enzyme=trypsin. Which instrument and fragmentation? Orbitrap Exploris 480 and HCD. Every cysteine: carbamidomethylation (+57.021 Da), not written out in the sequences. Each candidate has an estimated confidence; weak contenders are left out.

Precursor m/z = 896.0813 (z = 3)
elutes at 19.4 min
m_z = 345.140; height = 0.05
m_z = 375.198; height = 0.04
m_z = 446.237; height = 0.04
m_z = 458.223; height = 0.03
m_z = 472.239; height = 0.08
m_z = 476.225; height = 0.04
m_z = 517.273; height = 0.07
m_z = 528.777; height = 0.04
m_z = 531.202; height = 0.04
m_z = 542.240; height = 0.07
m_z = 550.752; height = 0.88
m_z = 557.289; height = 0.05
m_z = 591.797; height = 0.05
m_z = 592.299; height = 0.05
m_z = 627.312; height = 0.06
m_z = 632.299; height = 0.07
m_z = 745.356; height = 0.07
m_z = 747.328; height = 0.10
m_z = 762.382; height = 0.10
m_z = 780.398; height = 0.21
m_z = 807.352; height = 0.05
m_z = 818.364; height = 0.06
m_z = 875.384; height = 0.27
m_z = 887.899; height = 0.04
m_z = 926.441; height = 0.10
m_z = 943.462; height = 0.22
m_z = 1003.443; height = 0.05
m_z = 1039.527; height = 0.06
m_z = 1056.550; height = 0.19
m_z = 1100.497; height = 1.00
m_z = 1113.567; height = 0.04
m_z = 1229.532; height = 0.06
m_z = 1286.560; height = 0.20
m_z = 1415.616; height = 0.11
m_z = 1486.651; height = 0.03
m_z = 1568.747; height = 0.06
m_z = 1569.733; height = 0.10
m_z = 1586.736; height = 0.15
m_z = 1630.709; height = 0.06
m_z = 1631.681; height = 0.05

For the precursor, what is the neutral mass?
The expression (m/z − 1.00728) × 3 evaluates to 2685.222 Da.

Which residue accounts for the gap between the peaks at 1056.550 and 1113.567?
Here the gap is 57.017, a match for glycine (G) with its residue mass of 57.021.

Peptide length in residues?
Peptide length = 26 residues.

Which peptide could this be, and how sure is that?
QHNISTVYIGSAEGEPQGADDAAEAR
ID confidence: confident

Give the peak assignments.
345.14  internal GSAE
375.20  y3
446.24  y4
472.24  b8^2
476.23  b4-NH3
517.27  y5
528.78  b9^2
542.24  y11-NH3^2
550.75  y11^2
557.29  b10^2
591.80  b11-H2O^2
592.30  b11-H2O^2+i
627.31  b12-H2O^2
632.30  y6
747.33  y7
762.38  b7-H2O
780.40  b7
818.36  y8
875.38  y9
926.44  b8-NH3
943.46  b8
1003.44  y10
1039.53  b9-NH3
1056.55  b9
1100.50  y11
1113.57  b10
1229.53  y12
1286.56  y13
1415.62  y14
1486.65  y15
1568.75  b15-H2O
1569.73  b15-NH3
1586.74  b15
1630.71  y17

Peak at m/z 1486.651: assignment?
m/z 1486.651 is labelled y15, which refers to the last 15 residues (AEGEPQGADDAAEAR), charge 1+.